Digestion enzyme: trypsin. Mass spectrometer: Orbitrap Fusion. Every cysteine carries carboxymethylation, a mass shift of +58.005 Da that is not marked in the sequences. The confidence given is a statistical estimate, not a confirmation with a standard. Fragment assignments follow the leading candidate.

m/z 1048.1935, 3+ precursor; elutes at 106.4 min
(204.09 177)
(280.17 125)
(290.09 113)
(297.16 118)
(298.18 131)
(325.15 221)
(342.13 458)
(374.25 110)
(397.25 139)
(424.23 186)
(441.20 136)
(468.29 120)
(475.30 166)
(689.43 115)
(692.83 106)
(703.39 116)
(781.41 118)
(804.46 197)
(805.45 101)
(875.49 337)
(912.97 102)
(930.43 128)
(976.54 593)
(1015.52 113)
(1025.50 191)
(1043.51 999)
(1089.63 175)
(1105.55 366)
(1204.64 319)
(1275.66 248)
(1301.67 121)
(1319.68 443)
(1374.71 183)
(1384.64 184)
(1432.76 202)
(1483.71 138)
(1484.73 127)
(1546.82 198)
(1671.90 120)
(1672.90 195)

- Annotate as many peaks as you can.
  y3 374.25
y4 475.30
y6 689.43
y7 804.46
y8 875.49
y9 976.54
y10 1089.63
y12 1319.68
y13 1432.76
y14 1546.82
b9 930.43
b10 1043.51
b13 1384.64
b13^2 692.83
b14 1483.71
y12-H2O 1301.67
b10-H2O 1025.50
int(SLP-H2O) 280.17
int(SLP) 298.18
int(PED) 342.13
int(PEDV) 441.20

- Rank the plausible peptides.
  KEAVGNDESLPEDVLNLDDLTADTLTNLK
Estimated probability: 99%
Next best: nothing close

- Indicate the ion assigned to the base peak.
  Assignment for m/z 1043.51: b10, i.e. the first 10 residues (KEAVGNDESL), charge 1+.

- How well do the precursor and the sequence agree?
  The mass error is +0.7 ppm, as the calculated m/z is 1048.1928.